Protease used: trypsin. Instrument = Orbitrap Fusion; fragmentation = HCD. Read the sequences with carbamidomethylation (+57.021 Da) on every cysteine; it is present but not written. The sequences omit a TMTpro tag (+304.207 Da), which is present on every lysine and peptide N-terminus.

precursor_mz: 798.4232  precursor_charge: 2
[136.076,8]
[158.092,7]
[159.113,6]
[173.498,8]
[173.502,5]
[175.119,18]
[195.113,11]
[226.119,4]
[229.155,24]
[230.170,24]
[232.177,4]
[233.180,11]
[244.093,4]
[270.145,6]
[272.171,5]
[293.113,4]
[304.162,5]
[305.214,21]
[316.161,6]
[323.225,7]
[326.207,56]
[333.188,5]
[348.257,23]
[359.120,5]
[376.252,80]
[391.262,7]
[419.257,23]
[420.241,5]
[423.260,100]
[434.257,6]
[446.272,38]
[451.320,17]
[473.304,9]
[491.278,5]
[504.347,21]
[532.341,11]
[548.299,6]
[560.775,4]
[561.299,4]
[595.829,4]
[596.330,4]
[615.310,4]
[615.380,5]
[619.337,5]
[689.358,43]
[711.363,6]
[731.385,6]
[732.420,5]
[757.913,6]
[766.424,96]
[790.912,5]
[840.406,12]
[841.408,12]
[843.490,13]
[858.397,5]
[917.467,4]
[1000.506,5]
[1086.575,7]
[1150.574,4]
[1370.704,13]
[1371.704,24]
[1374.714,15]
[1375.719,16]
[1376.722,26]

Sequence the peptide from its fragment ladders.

For precursor m/z 798.4232 and charge 2+: neutral mass 1594.832 Da.

Series: y; read from: C-terminus; start: water plus a proton (19.018):
y1 175.119: +156.101 = R
y3 333.188: +158.069 = a gap (could be A + S, or G + T, in either order)
y4 446.272: +113.084 = L/I
y5 561.299: +115.027 = D
y6 689.358: +128.059 = Q
y8 917.467: +228.109 = a gap (could be D + L/I, or E + V, or M + P, in either order)
Gap between the last y ion and the whole peptide (MH+): 678.37 = a gap, left open

b ladder, starting at 1.007 for a proton, read from the N-terminus:
b1 419.257: +418.250 = N with the terminal +304.21
b2 532.341: +113.084 = L/I
b(n) 1150.574: +618.233 = a gap, left open

Given the precursor mass, the b ion at 532.341 and the y ion at 917.467 break bonds that are 147.04 apart: M(+15.99)

What the steps support is NLM[Oxidation][228.109]QDL[158.069]R; they leave the rest open. Mass does not tell L from I, so L stands for either.

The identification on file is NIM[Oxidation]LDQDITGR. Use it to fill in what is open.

228.109 Da is LD, whose residues add up to 228.111.
158.069 Da is TG, whose residues add up to 158.069.
The peptide's calculated mass is 1594.831 Da.

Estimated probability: 99%
Ion assignments: y1+ 175.12 | y3+ 333.19 | y4+ 446.27 | y5+ 561.30 | y6+ 689.36 | y8+ 917.47 | b1+ 419.26 | b2+ 532.34 | b7+ 1150.57 | y1-NH3+ 158.09 | y3-NH3+ 316.16 | y9-CH4SO+ 1000.51 | b3-CH4SO+ 615.38 | b5-CH4SO+ 843.49 | b7-CH4SO+ 1086.58 | a1+ 391.26 | a2+ 504.35 | precursor-CH4SO++ 766.42 | internal-DQD 359.12 | intact tag 305.21